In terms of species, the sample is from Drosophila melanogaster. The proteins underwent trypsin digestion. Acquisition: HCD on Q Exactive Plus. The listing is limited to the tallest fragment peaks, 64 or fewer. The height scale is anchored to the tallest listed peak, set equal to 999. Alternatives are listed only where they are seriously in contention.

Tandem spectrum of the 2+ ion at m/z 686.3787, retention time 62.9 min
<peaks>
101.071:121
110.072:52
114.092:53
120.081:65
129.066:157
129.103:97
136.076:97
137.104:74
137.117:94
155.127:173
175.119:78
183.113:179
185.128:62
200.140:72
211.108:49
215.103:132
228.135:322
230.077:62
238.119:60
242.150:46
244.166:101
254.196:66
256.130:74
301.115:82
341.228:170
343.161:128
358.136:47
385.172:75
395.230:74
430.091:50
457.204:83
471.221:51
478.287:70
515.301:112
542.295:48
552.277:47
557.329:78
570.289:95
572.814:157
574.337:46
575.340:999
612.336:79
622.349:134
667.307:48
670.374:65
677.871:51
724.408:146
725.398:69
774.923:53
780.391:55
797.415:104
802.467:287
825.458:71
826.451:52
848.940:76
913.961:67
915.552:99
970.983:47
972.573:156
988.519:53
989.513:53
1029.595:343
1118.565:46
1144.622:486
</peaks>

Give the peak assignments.
575.340 y5, 1144.622 y11, 1029.595 y10, 228.135 b3, 802.467 y7, 155.127 y1, 341.228 y3, 572.814 y11^2+, 129.066 b2, 972.573 y9, 622.349 y12^2+, 215.103 int VD, 343.161 b4, 101.071 a2, 515.301 y10^2+, 797.415 b9, 915.552 y8, 570.289 b7, 137.117 y1-H2O, 457.204 b6, 557.329 y5-H2O, 200.140 a3, 478.287 y4, 254.196 y2, 230.077 int DGG, 780.391 b9-NH3, 110.072 Imm-H, 677.871 prec-NH3^2+, 667.307 b8-NH3, 542.295 a7, 552.277 b7-H2O, 1118.565 b12

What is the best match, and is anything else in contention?
GAVDGGLNIPHSVK[+8.0142]
Assignment confidence: 99%

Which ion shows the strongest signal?
The ion y5 gives the peak at m/z 575.340; it corresponds to the last 5 residues (PHSVK), charge 1+.

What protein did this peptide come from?
Large ribosomal subunit protein uL18 (RpL5, Q9W5R8), residues 165 to 178.

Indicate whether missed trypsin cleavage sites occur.
Missed sites: 0.